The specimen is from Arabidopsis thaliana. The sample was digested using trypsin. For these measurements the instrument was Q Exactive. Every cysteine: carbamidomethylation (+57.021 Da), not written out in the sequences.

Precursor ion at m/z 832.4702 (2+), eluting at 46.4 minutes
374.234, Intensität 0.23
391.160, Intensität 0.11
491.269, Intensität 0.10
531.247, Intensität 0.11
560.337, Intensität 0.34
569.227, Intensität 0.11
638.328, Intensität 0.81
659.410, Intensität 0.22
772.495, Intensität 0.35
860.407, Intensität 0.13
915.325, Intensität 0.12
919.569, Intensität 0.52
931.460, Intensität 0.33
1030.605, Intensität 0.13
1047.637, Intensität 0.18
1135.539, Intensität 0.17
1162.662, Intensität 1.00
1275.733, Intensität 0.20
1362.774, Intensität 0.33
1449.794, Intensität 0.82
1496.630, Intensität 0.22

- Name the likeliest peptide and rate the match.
  #1 TLSSLDQFLVSVGAVK - 99%

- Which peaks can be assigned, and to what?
  374.234 y4, 391.160 int. DQF, 560.337 y6, 659.410 y7, 772.495 y8, 919.569 y9, 1030.605 y10-NH3, 1047.637 y10, 1162.662 y11, 1275.733 y12, 1362.774 y13, 1449.794 y14

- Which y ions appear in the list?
  y4, y6, y7, y8, y9, y10, y11, y12, y13 and y14.